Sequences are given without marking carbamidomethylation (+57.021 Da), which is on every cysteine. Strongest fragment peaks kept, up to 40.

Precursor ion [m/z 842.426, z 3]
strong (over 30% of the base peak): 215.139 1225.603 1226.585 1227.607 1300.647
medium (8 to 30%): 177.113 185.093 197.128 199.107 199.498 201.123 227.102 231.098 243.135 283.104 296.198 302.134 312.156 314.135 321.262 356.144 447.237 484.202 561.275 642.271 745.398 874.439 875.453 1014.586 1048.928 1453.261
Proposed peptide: ELSPEEQWLLPDTIEAINHYK
Reliability: high, 90%
Not ruled out: n/a
Intensity explained: 55%
Bond coverage: 6 of 20
Taxon: Helicobacter pylori
Measured neutral mass: 2524.256 Da
Stretches of unproven order: E1-L2, S3-L10, P11-I14, A16-I17, H19-K21
Fragment ions: 447.237 = y3, 561.275 = y4, 745.398 = y6, 874.439 = y7, 1300.647 = y11, 243.135 = b2, 1225.603 = b10, 312.156 = b3-18, 215.139 = a2, 185.093 = internal-SP, 199.107 = internal-PE-28, 201.123 = internal-LS, 227.102 = internal-PE, 314.135 = internal-SPE, 356.144 = internal-PEE, 484.202 = internal-PEEQ

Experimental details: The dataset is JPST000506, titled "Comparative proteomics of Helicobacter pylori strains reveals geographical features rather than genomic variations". Conditions of this sample: organism: Helicobacter pylori. The sample was digested using trypsin.